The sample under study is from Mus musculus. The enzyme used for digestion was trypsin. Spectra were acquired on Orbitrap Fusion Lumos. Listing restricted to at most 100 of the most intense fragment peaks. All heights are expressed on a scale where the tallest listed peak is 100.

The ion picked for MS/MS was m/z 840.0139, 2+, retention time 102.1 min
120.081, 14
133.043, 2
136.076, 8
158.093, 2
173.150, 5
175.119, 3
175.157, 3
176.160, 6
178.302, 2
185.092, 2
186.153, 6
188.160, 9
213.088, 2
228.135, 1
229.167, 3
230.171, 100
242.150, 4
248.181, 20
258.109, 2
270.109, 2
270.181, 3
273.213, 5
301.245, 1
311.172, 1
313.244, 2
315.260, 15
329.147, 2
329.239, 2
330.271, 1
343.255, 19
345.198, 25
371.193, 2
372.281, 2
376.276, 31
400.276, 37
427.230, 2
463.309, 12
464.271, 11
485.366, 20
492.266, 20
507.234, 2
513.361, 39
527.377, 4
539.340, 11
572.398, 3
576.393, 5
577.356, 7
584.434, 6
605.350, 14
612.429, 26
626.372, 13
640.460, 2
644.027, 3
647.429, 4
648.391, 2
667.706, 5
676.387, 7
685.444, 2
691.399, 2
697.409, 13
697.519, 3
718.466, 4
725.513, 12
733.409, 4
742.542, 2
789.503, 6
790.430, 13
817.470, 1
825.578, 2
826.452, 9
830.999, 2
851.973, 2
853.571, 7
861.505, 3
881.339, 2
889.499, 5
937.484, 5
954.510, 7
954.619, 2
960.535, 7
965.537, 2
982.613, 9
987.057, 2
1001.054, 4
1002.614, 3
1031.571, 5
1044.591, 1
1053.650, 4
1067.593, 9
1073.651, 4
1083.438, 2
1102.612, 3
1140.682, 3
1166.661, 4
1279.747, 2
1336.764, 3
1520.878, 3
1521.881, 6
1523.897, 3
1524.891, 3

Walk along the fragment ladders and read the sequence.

Precursor m/z = 840.0139, charge = 2+, neutral mass = 1678.013 Da.

y ions read from the C-terminal end; the starting point is water plus a proton (19.018):
y1 376.276: +357.258 = K(+229.16)
y2 539.340: +163.064 = Y
y3 626.372: +87.032 = S
y4 697.409: +71.037 = A
y5 826.452: +129.043 = E
y6 954.510: +128.058 = Q
y7 1067.593: +113.083 = L/I
y8 1166.661: +99.068 = V
y9 1279.747: +113.086 = L/I
y10 1336.764: +57.017 = G
Subtracting the last y ion from MH+: 342.26 = L/I with the terminal +229.16

Here is the b series, read from the N-terminus and starting from a proton (1.007):
b1 343.255: +342.248 = L/I with the terminal +229.16
b2 400.276: +57.021 = G
b3 513.361: +113.085 = L/I
b4 612.429: +99.068 = V
b5 725.513: +113.084 = L/I
b6 853.571: +128.058 = Q
b7 982.613: +129.042 = E
b8 1053.650: +71.037 = A
b9 1140.682: +87.032 = S
How far from the last b ion to MH+ minus water? 520.33 = tentatively K(+229.16) + Y, order unknown

The matching peptide is [TMT6plex]-LGIVLQEASYK[TMT6plex]; 1678.007 Da is its calculated mass. The ladders do not distinguish L from I.

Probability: 99%
Assigned peaks: imm. Y at 136.076, cleaved tag at 230.171, internal-LQ at 242.150, internal-QE at 258.109, internal-GIV at 270.181, a1+ at 315.260, internal-QEA at 329.147, b1+ at 343.255, internal-LQE at 371.193, a2+ at 372.281, y1+ at 376.276, b2+ at 400.276, a3+ at 485.366, b3+ at 513.361, y2+ at 539.340, a4+ at 584.434, b4+ at 612.429, y3+ at 626.372, y4+ at 697.409, a5+ at 697.519, b5+ at 725.513, a6+ at 825.578, y5+ at 826.452, precursor-H2O++ at 830.999, b6+ at 853.571, y6-NH3+ at 937.484, y6+ at 954.510, a7+ at 954.619, b7+ at 982.613, b8+ at 1053.650, y7+ at 1067.593, b9+ at 1140.682, y8+ at 1166.661, y9+ at 1279.747, y10+ at 1336.764
Probably mixed in: [TMT6plex]-DFLAGGVAAAISK[TMT6plex] [z=2] - y2+ at 463.309, b2+ at 492.266, y3+ at 576.393, b3+ at 605.350, y4+ at 647.429, b4+ at 676.387, y5+ at 718.466, b5+ at 733.409, y6+ at 789.503, b6+ at 790.430, b7+ at 889.499, b8+ at 960.535, y9+ at 1002.614, b9+ at 1031.571, y10+ at 1073.651, b10+ at 1102.612